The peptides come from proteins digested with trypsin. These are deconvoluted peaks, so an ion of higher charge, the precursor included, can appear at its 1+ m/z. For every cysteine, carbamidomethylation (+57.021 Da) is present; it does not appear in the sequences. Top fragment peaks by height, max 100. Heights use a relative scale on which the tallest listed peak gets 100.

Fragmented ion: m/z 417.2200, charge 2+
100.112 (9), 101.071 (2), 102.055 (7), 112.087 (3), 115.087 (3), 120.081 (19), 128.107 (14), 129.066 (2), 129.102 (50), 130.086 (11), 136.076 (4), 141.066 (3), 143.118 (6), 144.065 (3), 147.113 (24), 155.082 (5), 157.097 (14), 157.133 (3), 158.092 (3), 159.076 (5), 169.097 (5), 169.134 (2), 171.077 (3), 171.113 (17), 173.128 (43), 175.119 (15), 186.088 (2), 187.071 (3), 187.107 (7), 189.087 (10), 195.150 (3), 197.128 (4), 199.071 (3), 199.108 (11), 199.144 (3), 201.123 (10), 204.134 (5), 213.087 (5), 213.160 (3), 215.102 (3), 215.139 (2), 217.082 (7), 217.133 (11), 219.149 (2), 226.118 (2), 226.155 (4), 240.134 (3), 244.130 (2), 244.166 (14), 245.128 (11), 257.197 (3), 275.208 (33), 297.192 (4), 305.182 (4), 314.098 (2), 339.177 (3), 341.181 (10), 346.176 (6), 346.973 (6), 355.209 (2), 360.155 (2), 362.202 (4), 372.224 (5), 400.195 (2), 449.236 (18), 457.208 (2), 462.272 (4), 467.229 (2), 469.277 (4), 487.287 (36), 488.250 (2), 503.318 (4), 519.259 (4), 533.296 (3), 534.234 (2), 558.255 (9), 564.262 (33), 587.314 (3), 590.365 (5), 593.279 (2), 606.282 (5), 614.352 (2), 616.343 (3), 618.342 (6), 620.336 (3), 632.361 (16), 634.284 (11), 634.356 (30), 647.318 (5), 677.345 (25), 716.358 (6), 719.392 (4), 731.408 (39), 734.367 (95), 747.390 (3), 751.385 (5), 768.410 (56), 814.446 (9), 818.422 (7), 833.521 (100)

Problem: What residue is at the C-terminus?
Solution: K (lysine).

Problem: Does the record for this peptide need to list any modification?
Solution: No, there is none to report.

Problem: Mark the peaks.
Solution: y1+ +K 147.113 | y2+ +G 204.134 | y3+ +T 305.182 | y4+ +G 362.202 | y5+ +S 449.236 | y6+ +D 564.262 | y7+ +L 677.345 | y7++ 339.177 | y8+ +G 734.367 | b2+ +VG 157.097 | y1-NH3+ 130.086 | y2-NH3+ 187.107 | y8-H2O+ 716.358 | a2+ 129.102

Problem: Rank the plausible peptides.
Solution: VGLDSGTGK
Confidence: 0.99
Could also be: none in contention

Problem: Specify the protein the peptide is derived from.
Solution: DNA helicase (LOC104211243, A0A1U7V8I9, Nicotiana sylvestris), residues 690 to 698; it is shared, with other genes numbering 2.

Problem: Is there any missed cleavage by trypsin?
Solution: It has none.

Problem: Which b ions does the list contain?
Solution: b2.

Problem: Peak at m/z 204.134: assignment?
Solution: The peak at m/z 204.134 is assigned to y2+, which represents the last 2 residues (GK), charge 1+.